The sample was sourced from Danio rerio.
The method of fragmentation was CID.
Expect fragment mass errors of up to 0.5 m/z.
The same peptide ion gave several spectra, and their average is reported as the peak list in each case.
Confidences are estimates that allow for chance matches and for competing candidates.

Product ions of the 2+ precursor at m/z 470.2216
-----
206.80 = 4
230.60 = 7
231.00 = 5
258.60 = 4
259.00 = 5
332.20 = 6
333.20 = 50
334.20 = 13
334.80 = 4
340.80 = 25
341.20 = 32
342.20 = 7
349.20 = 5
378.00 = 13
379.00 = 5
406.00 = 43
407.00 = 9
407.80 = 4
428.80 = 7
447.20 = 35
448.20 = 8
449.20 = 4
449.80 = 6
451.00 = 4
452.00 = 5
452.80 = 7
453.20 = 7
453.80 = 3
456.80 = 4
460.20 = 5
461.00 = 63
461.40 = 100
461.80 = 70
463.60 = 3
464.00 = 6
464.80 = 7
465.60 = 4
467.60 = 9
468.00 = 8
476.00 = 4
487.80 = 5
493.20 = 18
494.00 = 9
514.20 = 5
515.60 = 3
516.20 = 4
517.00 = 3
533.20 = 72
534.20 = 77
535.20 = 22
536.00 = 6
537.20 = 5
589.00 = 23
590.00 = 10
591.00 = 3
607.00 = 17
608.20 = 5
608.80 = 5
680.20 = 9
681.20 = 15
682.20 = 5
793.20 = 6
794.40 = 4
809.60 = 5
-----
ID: Q(pyro)FFSNWK, 95%
Elemental formula: C47H58N10O11 | Monoisotopic mass: 938.4287 Da | Cleavages seen: 5 of 6
Peaks accounted for: a2 231.00, b2 259.00, y2 333.20, y5^2 341.20, a3 378.00, b3 406.00, b3 iso1 407.00, y3 447.20, y3 iso1 448.20, p-18^2 461.40, b4 493.20, y4-18 516.20, y4 534.20, y4 iso1 535.20, b5-18 589.00, b5-18 iso1 590.00, b5 607.00, y5 681.20, y5 iso1 682.20, b6 793.20